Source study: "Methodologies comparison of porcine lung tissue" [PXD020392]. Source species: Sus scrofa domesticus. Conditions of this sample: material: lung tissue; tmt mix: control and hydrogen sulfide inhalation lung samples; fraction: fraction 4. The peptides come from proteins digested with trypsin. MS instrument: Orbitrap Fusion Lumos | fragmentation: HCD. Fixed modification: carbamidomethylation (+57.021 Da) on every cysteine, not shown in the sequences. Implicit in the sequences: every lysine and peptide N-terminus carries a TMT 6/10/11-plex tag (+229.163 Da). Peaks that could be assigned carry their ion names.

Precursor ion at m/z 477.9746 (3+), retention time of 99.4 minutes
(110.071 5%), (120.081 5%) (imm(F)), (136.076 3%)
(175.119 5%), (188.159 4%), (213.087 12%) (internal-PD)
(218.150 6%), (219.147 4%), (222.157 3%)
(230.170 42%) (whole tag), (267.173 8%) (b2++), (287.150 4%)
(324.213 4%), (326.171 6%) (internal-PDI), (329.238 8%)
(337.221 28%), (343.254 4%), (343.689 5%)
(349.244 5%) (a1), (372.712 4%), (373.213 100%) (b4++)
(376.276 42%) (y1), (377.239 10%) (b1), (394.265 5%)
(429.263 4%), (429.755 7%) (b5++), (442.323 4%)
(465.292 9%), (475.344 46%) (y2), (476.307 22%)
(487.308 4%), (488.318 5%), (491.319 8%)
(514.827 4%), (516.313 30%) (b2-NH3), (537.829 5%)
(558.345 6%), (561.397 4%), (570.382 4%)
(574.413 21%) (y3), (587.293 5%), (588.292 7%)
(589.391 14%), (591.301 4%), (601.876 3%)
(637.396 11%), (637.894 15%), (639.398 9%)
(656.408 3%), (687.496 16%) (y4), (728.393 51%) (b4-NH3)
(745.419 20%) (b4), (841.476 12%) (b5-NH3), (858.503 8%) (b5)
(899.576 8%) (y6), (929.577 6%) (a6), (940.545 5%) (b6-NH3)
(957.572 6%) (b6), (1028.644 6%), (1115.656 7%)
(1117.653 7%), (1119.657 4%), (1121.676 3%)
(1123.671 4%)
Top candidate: FRPDIVVK
P(correct): 0.99
Modified residues: only the fixed ones; Monoisotopic mass: 1430.9015 Da; Error: +0.3 ppm; Explained intensity: 63%; Bond coverage: 6 of 7; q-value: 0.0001; Measured neutral mass: 1430.902 Da